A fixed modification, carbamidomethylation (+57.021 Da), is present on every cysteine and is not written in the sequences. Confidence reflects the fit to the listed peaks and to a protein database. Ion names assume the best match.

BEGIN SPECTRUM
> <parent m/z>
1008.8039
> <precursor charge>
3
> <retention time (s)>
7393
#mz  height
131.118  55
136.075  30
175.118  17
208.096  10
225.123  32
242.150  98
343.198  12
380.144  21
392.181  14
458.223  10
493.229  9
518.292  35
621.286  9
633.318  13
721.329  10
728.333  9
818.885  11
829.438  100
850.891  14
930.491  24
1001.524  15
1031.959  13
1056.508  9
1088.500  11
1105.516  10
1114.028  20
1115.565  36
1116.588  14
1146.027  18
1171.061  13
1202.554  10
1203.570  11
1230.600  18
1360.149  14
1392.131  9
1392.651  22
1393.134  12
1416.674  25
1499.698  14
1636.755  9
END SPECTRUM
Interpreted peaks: {"175.118": "y1 +R", "518.292": "y4 +ETL", "633.318": "y5 +D", "829.438": "y7 +PV", "930.491": "y8 +T", "1001.524": "y9 +A", "1115.565": "y10 +N", "1230.600": "y11 +D", "1416.674": "y12 +W", "850.891": "y14^2 +HM(ox)", "1031.959": "y17^2 +YQA", "1088.500": "y18^2 +L", "1146.027": "y19^2 +D", "1202.554": "y20^2 +I", "1392.131": "y23^2 +TDY", "242.150": "b2 +LQ", "343.198": "b3 +T", "458.223": "b4 +D", "621.286": "b5 +Y", "818.885": "y14-CH4SO^2", "1056.508": "y18-CH4SO^2", "1114.028": "y19-CH4SO^2", "225.123": "b2-NH3", "380.144": "internal-TDY", "392.181": "internal-DYI", "493.229": "internal-TDYI", "136.075": "Imm-Y"}
Candidates, best first: {"LQTDYIDLYQAHM(ox)WDNATPVDETLR": 0.99}
Matched intensity: 76%
Backbone bonds with an ion: 17 of 24
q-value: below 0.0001
From protein: NADP-dependent oxidoreductase domain-containing protein (DPMN_070776, A0A9D4BVX2)
Observed mass: 3023.390 Da
Stretches of unproven order: L1-Q2, Y9-A11, H12-M13, P19-V20, E22-L24

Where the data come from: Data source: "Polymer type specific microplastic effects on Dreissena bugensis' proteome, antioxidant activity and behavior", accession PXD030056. Taxonomy: Dreissena rostriformis bugensis. Sample details: material: digestive gland. Proteolysis: trypsin. Note that the instrument was Q Exactive HF-X.